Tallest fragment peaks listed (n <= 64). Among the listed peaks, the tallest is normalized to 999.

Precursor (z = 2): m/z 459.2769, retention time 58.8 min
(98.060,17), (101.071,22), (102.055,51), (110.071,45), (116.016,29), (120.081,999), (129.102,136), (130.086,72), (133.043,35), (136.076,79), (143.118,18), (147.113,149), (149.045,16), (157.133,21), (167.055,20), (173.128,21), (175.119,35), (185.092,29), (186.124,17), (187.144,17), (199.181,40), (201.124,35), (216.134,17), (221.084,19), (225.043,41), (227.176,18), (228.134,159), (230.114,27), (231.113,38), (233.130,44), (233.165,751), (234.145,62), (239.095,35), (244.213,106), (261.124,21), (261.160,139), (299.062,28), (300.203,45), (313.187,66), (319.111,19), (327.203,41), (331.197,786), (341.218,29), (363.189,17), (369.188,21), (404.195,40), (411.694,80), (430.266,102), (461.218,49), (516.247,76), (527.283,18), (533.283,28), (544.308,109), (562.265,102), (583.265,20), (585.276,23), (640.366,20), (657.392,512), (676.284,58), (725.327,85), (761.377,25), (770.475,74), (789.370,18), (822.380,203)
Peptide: FILNVPSK [near certain]
PTMs: none; Molecular formula: C44H72N10O11; Error: +1.1 ppm; Intensity explained: 71%; Source protein: Peptidase, putative (EHI_175020, C4LZM7); Observed mass: 916.539 Da; Residues whose order the peaks leave open: none
Peak assignments:
- 120.081: F immonium
- 129.102: y1-H2O
- 130.086: y1-NH3
- 147.113: y1
- 185.092: int(PS)
- 199.181: int(IL-CO)
- 216.134: y2-H2O
- 227.176: int(IL)
- 228.134: int(LN)
- 233.165: a2
- 234.145: y2
- 261.160: b2
- 313.187: y3-H2O
- 327.203: int(LNV)
- 331.197: y3
- 341.218: int(ILN)
- 430.266: y4
- 527.283: y5-NH3
- 544.308: y5
- 640.366: y6-NH3
- 657.392: y6
- 770.475: y7

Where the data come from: Source organism: Entamoeba histolytica HM-1:IMSS. Experimental condition: strain: HM-1:IMSS; material: trophozoites; genotype: empty vector (pEhEx-HA mock); treatment: DSP crosslinking; medium: BIS medium; extract: anti-HA co-immunoprecipitation eluate. The digestion used trypsin. Data were collected on Orbitrap Fusion Lumos.